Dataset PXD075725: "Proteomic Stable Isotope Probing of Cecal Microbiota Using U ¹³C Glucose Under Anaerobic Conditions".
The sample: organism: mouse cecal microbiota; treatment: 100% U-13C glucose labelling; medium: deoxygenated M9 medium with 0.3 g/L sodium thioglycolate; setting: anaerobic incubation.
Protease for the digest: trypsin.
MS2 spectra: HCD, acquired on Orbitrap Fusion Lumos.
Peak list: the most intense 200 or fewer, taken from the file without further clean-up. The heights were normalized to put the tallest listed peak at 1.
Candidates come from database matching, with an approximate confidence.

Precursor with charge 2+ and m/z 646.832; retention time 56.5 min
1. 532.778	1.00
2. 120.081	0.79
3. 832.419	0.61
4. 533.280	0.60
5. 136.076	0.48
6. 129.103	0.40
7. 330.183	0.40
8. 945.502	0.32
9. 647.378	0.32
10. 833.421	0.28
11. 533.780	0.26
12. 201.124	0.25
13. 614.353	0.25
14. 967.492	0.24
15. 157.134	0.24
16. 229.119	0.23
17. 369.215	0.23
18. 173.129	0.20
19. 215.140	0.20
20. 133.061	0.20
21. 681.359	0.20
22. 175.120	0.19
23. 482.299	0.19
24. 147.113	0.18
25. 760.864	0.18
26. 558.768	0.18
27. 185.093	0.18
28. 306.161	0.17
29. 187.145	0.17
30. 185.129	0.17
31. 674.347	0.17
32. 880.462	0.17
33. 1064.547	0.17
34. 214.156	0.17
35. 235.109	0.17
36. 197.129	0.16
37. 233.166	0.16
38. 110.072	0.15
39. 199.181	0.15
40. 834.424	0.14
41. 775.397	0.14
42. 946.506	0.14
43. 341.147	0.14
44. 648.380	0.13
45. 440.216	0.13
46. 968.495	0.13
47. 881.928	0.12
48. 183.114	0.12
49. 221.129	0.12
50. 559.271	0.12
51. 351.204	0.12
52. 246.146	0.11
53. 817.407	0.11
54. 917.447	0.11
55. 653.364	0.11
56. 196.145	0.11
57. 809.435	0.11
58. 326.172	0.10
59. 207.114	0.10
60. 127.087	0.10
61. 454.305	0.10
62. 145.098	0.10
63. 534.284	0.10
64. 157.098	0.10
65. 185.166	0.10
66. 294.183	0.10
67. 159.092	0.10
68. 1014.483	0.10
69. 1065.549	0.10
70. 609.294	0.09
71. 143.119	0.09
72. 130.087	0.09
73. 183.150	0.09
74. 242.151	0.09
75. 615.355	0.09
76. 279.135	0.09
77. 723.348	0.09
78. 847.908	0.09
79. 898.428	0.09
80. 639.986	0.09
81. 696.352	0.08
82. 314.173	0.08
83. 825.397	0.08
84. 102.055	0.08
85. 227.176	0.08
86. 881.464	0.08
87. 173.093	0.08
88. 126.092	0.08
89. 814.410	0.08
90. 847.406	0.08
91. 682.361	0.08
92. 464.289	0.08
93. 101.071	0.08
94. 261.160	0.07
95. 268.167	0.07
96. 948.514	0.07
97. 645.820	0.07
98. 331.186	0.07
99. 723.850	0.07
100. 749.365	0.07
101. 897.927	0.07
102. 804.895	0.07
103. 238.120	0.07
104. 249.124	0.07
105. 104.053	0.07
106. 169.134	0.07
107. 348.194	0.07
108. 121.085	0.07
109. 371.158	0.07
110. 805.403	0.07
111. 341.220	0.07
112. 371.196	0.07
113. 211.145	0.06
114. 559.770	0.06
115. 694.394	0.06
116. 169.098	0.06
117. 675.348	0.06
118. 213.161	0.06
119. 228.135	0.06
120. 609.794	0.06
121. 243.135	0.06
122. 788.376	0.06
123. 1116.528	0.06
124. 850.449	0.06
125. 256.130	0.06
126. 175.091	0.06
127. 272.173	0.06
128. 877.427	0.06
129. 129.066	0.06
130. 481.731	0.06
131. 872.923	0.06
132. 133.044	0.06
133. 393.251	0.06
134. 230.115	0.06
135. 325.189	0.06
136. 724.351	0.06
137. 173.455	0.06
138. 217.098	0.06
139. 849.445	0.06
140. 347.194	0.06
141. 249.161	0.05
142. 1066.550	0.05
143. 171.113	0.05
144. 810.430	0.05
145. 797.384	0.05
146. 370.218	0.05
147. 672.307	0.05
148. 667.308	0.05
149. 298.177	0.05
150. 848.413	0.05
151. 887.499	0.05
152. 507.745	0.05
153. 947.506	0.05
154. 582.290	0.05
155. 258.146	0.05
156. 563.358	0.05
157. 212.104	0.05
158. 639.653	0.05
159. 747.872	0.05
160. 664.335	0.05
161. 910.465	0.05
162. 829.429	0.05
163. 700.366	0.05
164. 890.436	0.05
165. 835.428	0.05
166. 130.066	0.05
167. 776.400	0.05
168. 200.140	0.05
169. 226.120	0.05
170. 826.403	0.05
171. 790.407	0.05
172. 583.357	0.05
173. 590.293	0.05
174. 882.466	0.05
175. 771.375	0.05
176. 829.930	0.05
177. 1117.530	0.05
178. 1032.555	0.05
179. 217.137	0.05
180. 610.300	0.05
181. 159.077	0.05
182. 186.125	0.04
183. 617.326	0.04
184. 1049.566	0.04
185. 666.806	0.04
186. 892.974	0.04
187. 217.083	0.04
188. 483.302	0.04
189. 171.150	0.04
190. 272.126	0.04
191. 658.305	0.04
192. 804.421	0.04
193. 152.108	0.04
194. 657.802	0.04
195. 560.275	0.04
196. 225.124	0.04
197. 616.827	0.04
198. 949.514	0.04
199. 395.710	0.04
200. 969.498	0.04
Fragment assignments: 147.113 y1 +K; 294.183 y2 +F; 393.251 y3 +V; 563.358 y5 +AV; 694.394 y6 +M; 880.462 y8 +AD; 967.492 y9 +S; 1064.547 y10 +P; 532.778 y10(2+); 590.293 y11(2+) +D; 229.119 b2 +ID; 326.172 b3 +P; 129.103 y1-H2O; 130.087 y1-NH3; 201.124 a2; 298.177 a3; 238.120 internal PSA-H2O; 256.130 internal PSA; 371.158 internal DPSA; 104.053 imm. M; 120.081 imm. F; 121.085 imm. F 13C; 533.280 y10(2+) 13C; 533.780 y10(2+) 13C2; 534.284 y10(2+) 13C3; 881.464 y8 13C; 882.466 y8 13C2; 968.495 y9 13C; 969.498 y9 13C2; 1065.549 y10 13C; 1066.550 y10 13C2
First choice: IDPSADMAVVFK
Confidence in the match: 0.99
Explained intensity: 26%; Neutral mass: 1291.649 Da; Residues the ladder does not order: A5-D6, A8-V9